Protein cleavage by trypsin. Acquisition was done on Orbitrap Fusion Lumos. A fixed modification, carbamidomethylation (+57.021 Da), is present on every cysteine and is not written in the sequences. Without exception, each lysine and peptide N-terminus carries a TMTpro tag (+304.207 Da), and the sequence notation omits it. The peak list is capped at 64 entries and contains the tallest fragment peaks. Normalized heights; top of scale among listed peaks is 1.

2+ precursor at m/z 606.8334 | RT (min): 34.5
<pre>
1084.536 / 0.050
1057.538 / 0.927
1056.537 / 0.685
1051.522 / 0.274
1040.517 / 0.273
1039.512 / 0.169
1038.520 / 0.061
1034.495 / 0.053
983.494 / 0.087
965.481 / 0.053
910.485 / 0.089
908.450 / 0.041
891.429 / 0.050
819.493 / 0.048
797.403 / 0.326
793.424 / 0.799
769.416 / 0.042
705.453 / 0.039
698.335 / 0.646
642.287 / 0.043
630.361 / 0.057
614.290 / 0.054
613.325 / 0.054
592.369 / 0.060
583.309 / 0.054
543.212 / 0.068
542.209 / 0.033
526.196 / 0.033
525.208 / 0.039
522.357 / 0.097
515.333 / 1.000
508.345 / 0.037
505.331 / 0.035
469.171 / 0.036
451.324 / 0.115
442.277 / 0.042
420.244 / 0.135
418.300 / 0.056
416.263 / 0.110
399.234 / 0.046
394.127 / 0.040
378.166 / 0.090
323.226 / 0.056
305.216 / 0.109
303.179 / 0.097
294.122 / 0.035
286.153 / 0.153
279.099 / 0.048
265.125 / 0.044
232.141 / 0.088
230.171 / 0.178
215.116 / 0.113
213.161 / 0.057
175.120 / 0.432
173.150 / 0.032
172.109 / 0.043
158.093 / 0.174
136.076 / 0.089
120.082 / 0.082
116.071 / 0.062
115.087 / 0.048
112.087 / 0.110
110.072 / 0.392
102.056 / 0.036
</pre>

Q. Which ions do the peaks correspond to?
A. imm. R-NH3 at 112.087, imm. Y at 136.076, y1-NH3 at 158.093, y1 at 175.120, internal VL at 213.161, y2-NH3 at 215.116, y2 at 232.141, internal YD at 279.099, y3-NH3 at 286.153, y3 at 303.179, tag ion at 305.216, internal YDV at 378.166, y4-NH3 at 399.234, y4 at 416.263, b1 at 420.244, y5 at 515.333, b2 at 583.309, y6 at 630.361, b3 at 698.335, y7 at 793.424, b4 at 797.403, b5 at 910.485

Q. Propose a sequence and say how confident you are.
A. DYDVLAGR
P(correct): 0.99

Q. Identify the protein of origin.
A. Teneurin-2 (Tenm2, Q9WTS5), residues 2419 to 2426 (shared; other genes: 1).

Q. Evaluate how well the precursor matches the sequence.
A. The error is +4.2 ppm relative to the theoretical m/z of 606.8308.

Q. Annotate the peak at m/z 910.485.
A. At m/z 910.485 the ion is b5, which denotes the first 5 residues (DYDVL), charge 1+.

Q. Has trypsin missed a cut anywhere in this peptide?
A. Missed cleavages: none.